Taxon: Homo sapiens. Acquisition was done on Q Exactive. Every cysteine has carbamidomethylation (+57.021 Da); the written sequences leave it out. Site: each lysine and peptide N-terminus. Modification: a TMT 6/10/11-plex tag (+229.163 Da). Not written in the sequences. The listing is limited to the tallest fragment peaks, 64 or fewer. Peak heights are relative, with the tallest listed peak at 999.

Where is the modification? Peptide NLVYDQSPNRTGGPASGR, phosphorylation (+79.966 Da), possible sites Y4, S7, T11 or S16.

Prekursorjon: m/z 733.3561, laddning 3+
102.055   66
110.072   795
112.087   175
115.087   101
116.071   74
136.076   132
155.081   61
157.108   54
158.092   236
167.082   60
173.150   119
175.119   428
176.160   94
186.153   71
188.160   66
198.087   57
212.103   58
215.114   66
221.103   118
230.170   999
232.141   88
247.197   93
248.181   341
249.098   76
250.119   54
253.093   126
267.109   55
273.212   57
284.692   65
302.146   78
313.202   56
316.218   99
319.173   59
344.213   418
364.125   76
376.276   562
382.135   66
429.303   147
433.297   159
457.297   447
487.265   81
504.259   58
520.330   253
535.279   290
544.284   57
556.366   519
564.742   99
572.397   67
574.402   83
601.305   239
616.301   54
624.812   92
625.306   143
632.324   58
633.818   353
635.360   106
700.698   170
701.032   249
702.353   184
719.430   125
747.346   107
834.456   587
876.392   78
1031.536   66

The modification resides on S7; written in full, NLVYDQS[+79.9663]PNRTGGPASGR. The modification must be on S7, not on Y4, to fit b4+ at 719.430 and b5+ at 834.456. There is a fit between y11++ at 535.279 and y8+ at 702.353 and S7, and none between y11++ at 535.279 and y8+ at 702.353 and T11. y11++ at 535.279, y7+ at 601.305 and y8+ at 702.353 can be explained by S7 but not by S16.

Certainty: 99%
Peak identities: 230.170 = intact tag; 834.456 = b5+; 556.366 = b3+; 457.297 = b2+; 175.119 = y1+; 344.213 = b1+; 633.818 = y13-H3PO4++; 535.279 = y11++; 701.032 = parent-H3PO4+++ isotope; 601.305 = y7+; 158.092 = y1-NH3+; 702.353 = y8+; 112.087 = imm. R-NH3; 700.698 = parent-H3PO4+++; 429.303 = a2+; 136.076 = imm. Y; 719.430 = b4+; 316.218 = a1+; 232.141 = y2+; 487.265 = y5+; 302.146 = y3-NH3+; 1031.536 = b7-H3PO4+; 215.114 = y2-NH3+; 155.081 = int(GP); 319.173 = y3+; 212.103 = int(PN); 544.284 = y6+; 157.108 = y1-H2O+